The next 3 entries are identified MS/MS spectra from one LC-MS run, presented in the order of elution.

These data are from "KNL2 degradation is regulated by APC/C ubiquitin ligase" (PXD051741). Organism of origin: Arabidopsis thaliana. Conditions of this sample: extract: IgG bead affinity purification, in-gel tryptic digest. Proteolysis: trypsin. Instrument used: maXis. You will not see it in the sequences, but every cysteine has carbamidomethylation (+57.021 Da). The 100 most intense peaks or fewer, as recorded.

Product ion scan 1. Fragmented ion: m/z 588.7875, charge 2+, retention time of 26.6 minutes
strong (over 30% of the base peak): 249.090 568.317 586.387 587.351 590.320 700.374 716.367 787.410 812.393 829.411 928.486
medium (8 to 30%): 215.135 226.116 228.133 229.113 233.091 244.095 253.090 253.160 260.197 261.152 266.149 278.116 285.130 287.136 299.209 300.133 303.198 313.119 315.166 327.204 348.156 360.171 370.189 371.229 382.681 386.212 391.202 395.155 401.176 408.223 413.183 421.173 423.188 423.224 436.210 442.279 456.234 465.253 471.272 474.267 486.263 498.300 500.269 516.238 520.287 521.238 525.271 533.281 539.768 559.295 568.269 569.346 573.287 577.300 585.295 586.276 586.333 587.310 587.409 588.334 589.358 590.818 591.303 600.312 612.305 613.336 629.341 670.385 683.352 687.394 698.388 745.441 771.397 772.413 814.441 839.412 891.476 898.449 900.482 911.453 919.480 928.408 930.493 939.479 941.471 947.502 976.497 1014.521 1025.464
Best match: TM(+15.99)VESNLRPN
Match confidence: confident, 99%
Not ruled out: nothing close
Calculated monoisotopic mass: 1175.5605 Da
Annotation: b2 (249.09) | internal SNL (315.17) | b3 (348.16) | y3 (386.21) | y8-NH3 2+ (456.23) | y5 (613.34) | y6-NH3 (683.35) | y6 (700.37) | y7-NH3 (812.39) | y7 (829.41) | y8-NH3 (911.45) | y8 (928.49)

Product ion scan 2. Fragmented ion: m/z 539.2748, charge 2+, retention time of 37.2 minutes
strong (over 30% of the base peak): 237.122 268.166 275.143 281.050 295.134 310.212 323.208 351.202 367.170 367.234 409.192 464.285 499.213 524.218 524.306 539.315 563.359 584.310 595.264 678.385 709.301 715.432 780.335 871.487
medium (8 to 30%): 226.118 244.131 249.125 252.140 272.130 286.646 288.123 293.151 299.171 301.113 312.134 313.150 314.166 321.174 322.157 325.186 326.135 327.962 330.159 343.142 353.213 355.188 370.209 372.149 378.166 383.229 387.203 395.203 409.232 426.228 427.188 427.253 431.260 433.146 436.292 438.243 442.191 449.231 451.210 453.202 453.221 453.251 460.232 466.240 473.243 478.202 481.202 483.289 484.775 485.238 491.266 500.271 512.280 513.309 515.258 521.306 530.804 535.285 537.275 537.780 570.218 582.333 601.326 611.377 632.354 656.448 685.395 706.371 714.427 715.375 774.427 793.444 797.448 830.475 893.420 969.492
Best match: ALLANADMMK
Match confidence: fairly confident, 90%
Not ruled out: nothing close
Calculated monoisotopic mass: 1076.5358 Da
Annotation: y3 (409.19) | b5 (483.29) | y4 (524.22) | y6 (709.30) | y7 (780.34) | y8 (893.42)

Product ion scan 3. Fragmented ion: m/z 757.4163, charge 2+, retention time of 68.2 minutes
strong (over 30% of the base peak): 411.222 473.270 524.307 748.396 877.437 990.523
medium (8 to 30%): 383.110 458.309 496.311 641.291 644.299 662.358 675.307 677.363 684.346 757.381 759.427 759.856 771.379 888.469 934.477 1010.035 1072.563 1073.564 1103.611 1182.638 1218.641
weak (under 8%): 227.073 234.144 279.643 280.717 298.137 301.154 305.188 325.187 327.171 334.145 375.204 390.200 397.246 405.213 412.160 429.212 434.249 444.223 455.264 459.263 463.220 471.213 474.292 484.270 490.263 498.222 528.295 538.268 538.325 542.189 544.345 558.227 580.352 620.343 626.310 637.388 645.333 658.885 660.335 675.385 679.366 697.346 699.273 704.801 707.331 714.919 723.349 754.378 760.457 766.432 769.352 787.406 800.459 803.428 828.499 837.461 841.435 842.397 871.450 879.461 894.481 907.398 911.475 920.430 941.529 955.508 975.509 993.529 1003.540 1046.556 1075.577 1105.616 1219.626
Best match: (+26.02)-LGVDIIEAGFPAASK
Match confidence: fairly confident, 90%
Not ruled out: nothing close
Calculated monoisotopic mass: 1512.8188 Da
Annotation: y2 (234.14) | y3 (305.19) | b4 (411.22) | y5-H2O (455.26) | y5 (473.27) | a5 (496.31) | b5 (524.31) | y6 (620.34) | b6 (637.39) | y7-NH3 (660.34) | y7 (677.36) | y8 (748.40) | b7 (766.43) | b8 (837.46) | y9 (877.44) | b9 (894.48) | y10 (990.52) | y11 (1103.61) | y12 (1218.64)